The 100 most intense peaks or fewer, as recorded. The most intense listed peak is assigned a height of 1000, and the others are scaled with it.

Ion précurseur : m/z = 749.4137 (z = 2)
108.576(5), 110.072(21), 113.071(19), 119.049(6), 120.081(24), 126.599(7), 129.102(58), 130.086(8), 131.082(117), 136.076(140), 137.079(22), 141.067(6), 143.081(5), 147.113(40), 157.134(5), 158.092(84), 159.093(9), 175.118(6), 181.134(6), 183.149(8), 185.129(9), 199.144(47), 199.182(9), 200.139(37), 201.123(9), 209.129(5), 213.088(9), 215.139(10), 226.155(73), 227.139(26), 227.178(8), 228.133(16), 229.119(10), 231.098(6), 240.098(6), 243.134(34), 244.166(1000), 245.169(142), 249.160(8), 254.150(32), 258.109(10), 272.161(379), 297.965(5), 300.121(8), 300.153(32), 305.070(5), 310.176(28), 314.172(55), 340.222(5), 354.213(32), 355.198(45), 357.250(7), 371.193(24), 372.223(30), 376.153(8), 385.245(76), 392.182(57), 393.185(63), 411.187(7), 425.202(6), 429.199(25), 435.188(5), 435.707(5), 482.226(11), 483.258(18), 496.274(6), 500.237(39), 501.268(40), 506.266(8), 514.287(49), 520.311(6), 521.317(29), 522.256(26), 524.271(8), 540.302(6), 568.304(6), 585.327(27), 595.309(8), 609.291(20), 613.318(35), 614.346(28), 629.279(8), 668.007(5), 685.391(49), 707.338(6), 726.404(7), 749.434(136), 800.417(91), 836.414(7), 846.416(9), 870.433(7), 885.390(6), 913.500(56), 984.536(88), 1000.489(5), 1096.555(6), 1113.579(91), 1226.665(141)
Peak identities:
147.113,y1 +K
244.166,y2 +P
372.223,y3 +Q
501.268,y4 +E
614.346,y5 +I
685.391,y6 +A
800.417,y7 +D
913.500,y8 +I
984.536,y9 +A
1113.579,y10 +E
1226.665,y11 +L
272.161,b2 +[+57.0215]-TL
385.245,b3 +L
514.287,b4 +E
585.327,b5 +A
129.102,y1-H2O
130.086,y1-NH3
226.155,y2-H2O
227.139,y2-NH3
354.213,y3-H2O
355.198,y3-NH3
483.258,y4-H2O
1096.555,y10-NH3
254.150,b2-H2O
496.274,b4-H2O
131.082,a1
357.250,a3
157.134,internal-AI-CO
185.129,internal-AI
201.123,internal-ID-CO
215.139,internal-LE-CO
229.119,internal-ID
240.098,internal-EQ-H2O
243.134,internal-LE
258.109,internal-EQ
300.153,internal-AID
314.172,internal-LEA
371.193,internal-IEQ
429.199,internal-EAID
245.169,y2 M+1
Candidate: [+57.0215]-TLLEAIDAIEQPK
Reliability: 65%
Observed mass: 1496.813 Da

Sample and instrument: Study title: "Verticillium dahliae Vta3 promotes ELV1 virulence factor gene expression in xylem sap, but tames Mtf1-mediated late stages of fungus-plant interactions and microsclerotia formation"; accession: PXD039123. Sample source (organism): Verticillium dahliae JR2. Sample conditions: strain: JR2; material: mycelium; medium: potato dextrose medium; time: 5 days growth; extract: GFP-Trap pull-down eluate. The protein sample was treated with trypsin for digestion. The instrument was Q Exactive HF. Charge deconvolution was applied to those fragments whose charge was readable.